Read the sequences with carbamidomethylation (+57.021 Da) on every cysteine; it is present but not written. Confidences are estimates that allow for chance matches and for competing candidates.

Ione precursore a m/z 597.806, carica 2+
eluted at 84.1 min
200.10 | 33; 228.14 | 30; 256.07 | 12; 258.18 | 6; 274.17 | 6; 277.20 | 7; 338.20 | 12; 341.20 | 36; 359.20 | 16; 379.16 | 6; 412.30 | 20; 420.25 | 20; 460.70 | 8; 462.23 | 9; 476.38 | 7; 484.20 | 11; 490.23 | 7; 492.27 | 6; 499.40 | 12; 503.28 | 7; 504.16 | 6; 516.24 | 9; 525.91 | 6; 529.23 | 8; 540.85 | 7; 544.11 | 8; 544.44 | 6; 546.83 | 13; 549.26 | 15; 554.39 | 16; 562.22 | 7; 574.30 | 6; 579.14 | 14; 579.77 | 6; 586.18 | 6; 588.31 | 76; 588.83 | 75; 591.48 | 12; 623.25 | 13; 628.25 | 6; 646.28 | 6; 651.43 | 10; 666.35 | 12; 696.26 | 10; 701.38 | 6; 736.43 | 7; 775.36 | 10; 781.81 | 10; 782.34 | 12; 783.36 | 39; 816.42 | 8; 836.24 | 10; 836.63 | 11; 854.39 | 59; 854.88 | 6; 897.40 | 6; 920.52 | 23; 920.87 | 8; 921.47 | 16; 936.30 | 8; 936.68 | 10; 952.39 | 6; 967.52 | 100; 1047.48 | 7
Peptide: NILASFESSAR 0.99
Calculated mass: 1193.6041 Da | Matched intensity: 49% | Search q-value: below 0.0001 | Source protein: Uncharacterized protein (AB1Y20_011112, A0AB34IMD7) | Protein positions: 96-106 | Species: Prymnesium parvum | Residues the ladder does not order: S8-R11
Interpreted peaks: {"200.10": "a2", "228.14": "b2", "341.20": "b3", "412.30": "b4", "420.25": "y4", "484.20": "y9²⁺", "499.40": "b5", "540.85": "y10²⁺", "549.26": "y5", "588.31": "precursor-H2O²⁺", "646.28": "b6", "696.26": "y6", "775.36": "b7", "783.36": "y7", "854.39": "y8", "967.52": "y9"}

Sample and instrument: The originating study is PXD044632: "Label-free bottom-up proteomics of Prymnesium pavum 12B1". The sample was obtained from Prymnesium parvum. Protein digestion was performed with trypsin. Peptides were fragmented with CID and the spectra were recorded on Orbitrap Fusion. Fragment masses are of low resolution, good to about 0.5 m/z.